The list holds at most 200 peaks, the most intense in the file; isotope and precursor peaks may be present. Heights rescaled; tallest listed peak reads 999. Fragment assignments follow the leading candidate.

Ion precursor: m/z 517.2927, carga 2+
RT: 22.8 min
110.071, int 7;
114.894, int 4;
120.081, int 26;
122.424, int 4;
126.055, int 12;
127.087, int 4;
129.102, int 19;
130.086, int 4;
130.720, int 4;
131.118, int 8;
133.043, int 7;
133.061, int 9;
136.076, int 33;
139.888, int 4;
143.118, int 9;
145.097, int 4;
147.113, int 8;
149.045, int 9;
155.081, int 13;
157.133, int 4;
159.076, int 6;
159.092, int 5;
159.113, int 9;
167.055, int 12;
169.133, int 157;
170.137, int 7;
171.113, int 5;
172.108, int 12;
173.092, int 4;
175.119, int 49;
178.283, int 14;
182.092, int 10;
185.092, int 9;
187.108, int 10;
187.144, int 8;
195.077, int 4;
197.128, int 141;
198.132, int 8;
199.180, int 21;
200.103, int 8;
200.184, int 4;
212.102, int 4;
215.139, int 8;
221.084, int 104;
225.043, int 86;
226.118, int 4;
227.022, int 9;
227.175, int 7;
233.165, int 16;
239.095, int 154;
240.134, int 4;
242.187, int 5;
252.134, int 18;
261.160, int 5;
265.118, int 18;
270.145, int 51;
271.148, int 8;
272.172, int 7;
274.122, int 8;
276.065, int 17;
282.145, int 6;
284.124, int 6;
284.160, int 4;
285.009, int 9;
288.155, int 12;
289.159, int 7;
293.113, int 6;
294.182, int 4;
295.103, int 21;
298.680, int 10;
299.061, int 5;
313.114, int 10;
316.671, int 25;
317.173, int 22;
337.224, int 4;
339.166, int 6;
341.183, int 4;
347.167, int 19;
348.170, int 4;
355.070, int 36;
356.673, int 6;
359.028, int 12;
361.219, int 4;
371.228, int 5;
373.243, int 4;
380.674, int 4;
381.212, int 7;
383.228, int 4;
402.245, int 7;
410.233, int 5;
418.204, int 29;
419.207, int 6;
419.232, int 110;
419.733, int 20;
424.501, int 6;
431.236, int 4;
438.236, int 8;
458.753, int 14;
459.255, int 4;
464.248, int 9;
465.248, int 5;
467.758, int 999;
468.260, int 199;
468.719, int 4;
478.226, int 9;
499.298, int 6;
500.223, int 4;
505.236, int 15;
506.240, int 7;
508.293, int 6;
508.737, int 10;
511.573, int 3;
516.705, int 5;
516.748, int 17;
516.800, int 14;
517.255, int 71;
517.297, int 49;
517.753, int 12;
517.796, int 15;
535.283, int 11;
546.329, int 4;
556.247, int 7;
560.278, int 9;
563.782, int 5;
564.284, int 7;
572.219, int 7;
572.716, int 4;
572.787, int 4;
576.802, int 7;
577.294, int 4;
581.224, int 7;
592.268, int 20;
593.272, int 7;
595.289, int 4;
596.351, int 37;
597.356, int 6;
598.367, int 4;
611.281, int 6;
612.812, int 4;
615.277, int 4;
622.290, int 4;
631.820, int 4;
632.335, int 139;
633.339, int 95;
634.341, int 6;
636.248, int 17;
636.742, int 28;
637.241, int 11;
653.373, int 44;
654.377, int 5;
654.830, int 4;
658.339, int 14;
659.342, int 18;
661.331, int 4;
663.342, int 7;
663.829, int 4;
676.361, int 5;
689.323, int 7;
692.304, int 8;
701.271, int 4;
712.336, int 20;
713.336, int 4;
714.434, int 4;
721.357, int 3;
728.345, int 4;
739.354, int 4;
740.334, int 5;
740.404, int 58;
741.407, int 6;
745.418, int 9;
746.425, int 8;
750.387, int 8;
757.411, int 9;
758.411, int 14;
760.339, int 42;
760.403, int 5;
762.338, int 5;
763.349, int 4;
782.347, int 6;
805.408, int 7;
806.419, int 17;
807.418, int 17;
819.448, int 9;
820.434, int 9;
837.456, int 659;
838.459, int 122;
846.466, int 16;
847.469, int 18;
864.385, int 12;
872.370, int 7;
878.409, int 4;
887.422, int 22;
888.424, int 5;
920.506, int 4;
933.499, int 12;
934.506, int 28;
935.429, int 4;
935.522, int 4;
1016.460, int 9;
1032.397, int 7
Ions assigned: 175.119 y1, 499.298 y5, 596.351 y6, 298.680 y6++, 653.373 y7, 740.404 y8, 837.456 y9, 419.232 y9++, 934.506 y10, 467.758 y10++, 197.128 b2, 294.182 b3, 381.212 b4, 438.236 b5, 535.283 b6, 760.403 b9, 819.448 y9-H2O, 820.434 y9-NH3, 458.753 y10-H2O++, 169.133 a2, 508.293 p-H2O++, 127.087 int. GP-CO, 143.118 int. AV-CO, 155.081 int. GP, 171.113 int. AV, 185.092 int. PS, 212.102 int. GPG, 226.118 int. GPA, 252.134 int. PGP, 282.145 int. PPS, 339.166 int. PPSG, 170.137 a2 isotope, 198.132 b2 isotope, 419.733 y9++ isotope, 459.255 y10-H2O++ isotope, 468.260 y10++ isotope, 597.356 y6 isotope, 654.377 y7 isotope, 741.407 y8 isotope, 838.459 y9 isotope
Hits:
  VPPSGPGPAVR (confidence 0.99)
Mods: none | Share of listed intensity explained: 57% | Cleavages seen: 8 of 10 | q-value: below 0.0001 | Organism: Homo sapiens | Order not fixed by the main ion series: G7-A9

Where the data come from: Biological source: Homo sapiens. Recorded for this sample: strain: U2OS; material: cells; genotype: overexpression of TMEM55B-GFP; extract: GFP immunoprecipitation, gel bands. enzyme=trypsin. Setup: Orbitrap Fusion Lumos, HCD.